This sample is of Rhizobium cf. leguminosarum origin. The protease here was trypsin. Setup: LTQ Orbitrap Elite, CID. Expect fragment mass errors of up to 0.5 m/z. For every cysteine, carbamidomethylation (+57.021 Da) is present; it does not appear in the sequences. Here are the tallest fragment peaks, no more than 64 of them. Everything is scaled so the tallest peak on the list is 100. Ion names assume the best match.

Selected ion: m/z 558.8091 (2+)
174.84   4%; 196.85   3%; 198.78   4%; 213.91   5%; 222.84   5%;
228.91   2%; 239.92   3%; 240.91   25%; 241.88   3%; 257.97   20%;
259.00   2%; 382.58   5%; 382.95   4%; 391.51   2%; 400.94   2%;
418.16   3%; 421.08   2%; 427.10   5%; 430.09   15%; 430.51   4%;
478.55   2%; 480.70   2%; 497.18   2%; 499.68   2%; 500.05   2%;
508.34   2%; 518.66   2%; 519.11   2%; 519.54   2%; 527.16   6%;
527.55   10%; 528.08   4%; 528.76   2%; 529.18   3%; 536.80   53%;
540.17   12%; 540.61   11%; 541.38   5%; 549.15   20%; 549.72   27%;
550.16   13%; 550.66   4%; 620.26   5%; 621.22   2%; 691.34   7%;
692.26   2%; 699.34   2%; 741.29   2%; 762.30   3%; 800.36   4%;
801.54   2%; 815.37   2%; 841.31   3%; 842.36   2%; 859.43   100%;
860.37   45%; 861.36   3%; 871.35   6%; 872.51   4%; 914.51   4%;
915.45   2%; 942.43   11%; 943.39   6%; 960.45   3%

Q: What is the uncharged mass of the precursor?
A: 1115.604 Da, calculated as (m/z − 1.00728) × 2.

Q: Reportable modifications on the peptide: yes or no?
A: Negative.

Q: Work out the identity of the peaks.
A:
ion	m/z
y4	418.16
y6 +TT	620.26
y7 +A	691.34
y8 +A	762.30
y9 +P	859.43
y9 2+	430.09
b2 +TR	257.97
b5 +PAA	497.18
b7 +TT	699.34
b8 +T	800.36
b9 +A	871.35
b10 +A	942.43
y9-H2O	841.31
parent-H2O 2+	549.72
y6 iso1	621.22
y7 iso1	692.26
b8 iso1	801.54
y9 iso1	860.37
b9 iso1	872.51
b10 iso1	943.39

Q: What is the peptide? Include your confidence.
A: TRPAATTTAAR (very strong)

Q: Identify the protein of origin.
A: Uncharacterized protein (B5P46_21500, A0A4Q1U1R7, Rhizobium leguminosarum), residues 37 to 47 (shared; other genes: 1).

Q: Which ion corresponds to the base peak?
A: That's y9 at m/z 859.43, in other words the last 9 residues (PAATTTAAR), charge 1+.